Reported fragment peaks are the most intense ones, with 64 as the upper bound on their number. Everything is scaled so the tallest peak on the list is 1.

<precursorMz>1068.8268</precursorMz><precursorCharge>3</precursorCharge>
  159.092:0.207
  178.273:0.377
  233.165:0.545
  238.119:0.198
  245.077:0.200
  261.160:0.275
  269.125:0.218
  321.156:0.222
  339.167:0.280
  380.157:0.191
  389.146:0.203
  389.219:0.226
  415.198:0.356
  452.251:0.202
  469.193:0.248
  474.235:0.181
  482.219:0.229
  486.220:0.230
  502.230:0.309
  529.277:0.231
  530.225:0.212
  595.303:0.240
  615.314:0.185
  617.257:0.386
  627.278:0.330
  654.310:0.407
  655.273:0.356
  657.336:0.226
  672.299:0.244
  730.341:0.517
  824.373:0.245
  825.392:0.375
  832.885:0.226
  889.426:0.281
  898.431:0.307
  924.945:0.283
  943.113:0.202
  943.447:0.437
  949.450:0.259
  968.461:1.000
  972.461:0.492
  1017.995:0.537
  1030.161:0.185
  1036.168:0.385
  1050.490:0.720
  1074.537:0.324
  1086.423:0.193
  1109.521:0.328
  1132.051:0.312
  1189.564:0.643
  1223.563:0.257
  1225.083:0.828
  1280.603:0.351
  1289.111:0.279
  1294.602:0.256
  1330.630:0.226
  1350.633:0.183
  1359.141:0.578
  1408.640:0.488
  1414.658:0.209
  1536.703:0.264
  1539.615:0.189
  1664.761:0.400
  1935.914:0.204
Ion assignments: 233.165 a2+, 261.160 b2+, 389.219 b3+, 482.219 y3+, 529.277 b5-H3PO4+, 595.303 y4+, 657.336 b6-H3PO4+, 824.373 y13-NH3++, 825.392 y6+, 832.885 y13++, 889.426 y14++, 924.945 y15++, 968.461 y16++, 972.461 y7+, 1017.995 y17++, 1074.537 y18++, 1109.521 y8+, 1132.051 y19++, 1189.564 y20++, 1223.563 y9+, 1225.083 y21++, 1280.603 y22-NH3++, 1289.111 y22++, 1294.602 y10+, 1330.630 y23-H3PO4++, 1359.141 y24-H3PO4++, 1408.640 y11+, 1536.703 y12+, 1664.761 y13+, 1935.914 y16+
Leading candidate: FLQGT(ph)QADDLVSAIQQNANHFTELFC(cam)R via the M+1 peak - 0.99
Modified residues: phosphorylation on T5 and carbamidomethylation on C26
Formula: C136H208N39O47PS
Monoisotopic mass: 3202.4543 Da
Share of listed intensity explained: 54%
Backbone bonds with an ion: 21 of 26
Source protein: DNA replication licensing factor MCM7 (MCM7, P38132)
Position in protein: 93-119
Organism: Saccharomyces cerevisiae
Neutral mass: 3203.459 Da (M+1 peak)

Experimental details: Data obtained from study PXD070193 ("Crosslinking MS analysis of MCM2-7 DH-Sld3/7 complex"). The sample was prepared from Saccharomyces cerevisiae. Sample conditions: run type: fraction series; material: purified MCM2-7 double hexamer-Sld3/Sld7 protein complex; treatment: BS3 crosslinking; dose: 5 mM BS3; extract: tryptic peptides, size exclusion enriched crosslinked peptides; fraction: SEC fraction 7. Digestion: trypsin. The peptides were measured on Orbitrap Fusion Lumos.